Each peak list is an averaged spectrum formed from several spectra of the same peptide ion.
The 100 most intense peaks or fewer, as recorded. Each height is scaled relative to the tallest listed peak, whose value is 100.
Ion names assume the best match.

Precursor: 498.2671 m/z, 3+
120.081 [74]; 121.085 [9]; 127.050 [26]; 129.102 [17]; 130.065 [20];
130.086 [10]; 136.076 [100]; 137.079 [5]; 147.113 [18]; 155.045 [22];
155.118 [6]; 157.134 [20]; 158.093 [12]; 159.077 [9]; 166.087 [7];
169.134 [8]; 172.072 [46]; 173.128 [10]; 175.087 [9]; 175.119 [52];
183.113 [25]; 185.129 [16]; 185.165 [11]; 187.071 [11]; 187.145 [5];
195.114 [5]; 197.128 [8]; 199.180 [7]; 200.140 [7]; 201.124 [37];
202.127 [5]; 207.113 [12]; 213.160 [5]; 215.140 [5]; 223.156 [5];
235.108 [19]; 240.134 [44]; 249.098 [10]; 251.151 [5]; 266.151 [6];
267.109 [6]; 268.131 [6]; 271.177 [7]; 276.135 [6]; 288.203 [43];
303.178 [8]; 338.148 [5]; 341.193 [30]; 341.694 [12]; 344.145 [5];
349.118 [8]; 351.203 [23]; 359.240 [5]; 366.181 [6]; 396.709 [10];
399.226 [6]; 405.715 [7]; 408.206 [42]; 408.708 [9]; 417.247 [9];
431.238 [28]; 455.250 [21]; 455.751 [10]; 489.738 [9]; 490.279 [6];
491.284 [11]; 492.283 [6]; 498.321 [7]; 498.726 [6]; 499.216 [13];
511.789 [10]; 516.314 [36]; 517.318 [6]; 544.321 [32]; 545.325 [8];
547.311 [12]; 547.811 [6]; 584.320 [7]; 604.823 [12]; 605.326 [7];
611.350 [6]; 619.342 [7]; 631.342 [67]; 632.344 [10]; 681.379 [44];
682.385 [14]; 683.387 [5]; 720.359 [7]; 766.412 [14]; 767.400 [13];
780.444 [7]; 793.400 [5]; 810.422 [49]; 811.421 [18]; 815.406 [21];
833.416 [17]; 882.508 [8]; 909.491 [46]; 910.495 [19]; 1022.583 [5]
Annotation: y1 +R = 175.119 | y2 +Q = 303.178 | y3 +Q = 431.238 | y4 +I = 544.321 | y5 +H = 681.379 | y5(2+) = 341.193 | y6 +E = 810.422 | y6(2+) = 405.715 | y7 +V = 909.491 | y7(2+) = 455.250 | y8 +I = 1022.583 | y8(2+) = 511.789 | y9(2+) +A = 547.311 | y10(2+) +D = 604.823 | b2 +GN = 172.072 | y1-NH3 = 158.093 | y6-NH3 = 793.400 | y6-H2O(2+) = 396.709 | b2-NH3 = 155.045 | b3-NH3 = 268.131 | int(VEH) = 366.181 | int(DAIV) = 399.226 | y5(2+) isotope = 341.694 | y7(2+) isotope = 455.751 | y4 isotope = 545.325 | y9(2+) isotope = 547.811 | y10(2+) isotope = 605.326 | y5 isotope = 682.385 | y5 2nd isotope = 683.387 | y6 isotope = 811.421 | y7 isotope = 910.495
Top hit: GNIDAIVEHIQQR, 0.99
PTMs: none
Calculated mass: 1491.7794 Da
Explained intensity: 35%
Organism: Escherichia coli

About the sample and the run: The sample analysed here came from Escherichia coli. Fragmented by HCD.